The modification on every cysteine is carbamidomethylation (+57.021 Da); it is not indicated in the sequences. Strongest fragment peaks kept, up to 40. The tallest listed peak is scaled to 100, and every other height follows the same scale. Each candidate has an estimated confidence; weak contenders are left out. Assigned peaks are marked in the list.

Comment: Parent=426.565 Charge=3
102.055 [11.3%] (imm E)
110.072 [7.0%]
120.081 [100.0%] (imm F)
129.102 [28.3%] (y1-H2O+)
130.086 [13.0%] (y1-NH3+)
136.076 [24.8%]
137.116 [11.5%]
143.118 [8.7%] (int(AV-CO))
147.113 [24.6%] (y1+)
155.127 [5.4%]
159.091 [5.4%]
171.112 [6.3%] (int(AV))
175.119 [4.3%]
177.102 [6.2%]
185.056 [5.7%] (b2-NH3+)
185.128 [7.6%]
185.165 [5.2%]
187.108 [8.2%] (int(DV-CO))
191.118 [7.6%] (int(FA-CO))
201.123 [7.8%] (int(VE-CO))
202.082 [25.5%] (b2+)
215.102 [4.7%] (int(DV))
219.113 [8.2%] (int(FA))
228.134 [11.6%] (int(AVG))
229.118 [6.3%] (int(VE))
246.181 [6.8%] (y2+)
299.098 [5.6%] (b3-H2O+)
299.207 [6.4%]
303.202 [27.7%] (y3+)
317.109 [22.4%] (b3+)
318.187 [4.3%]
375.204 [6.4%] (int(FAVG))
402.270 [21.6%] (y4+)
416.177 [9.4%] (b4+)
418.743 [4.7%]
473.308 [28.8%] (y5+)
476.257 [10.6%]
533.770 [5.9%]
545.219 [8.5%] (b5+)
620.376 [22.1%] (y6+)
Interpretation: NSDVEIFAVGVK (0.99)
PTMs: none
Backbone bonds with an ion: 10 of 11
Protein: Collagen alpha-1(XII) chain (COL12A1, Q99715)
Precursor neutral mass: 1276.673 Da
Residues whose order the peaks leave open: N1-S2

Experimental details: The sample is from Homo sapiens. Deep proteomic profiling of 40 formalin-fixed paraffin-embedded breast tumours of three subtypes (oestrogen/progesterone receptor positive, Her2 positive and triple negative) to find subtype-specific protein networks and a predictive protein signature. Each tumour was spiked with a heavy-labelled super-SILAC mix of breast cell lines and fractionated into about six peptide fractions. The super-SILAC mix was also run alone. Experimental condition: material: breast tumour tissue (FFPE) spiked with super-SILAC mix. Digestion enzyme: trypsin. Fragmentation: HCD.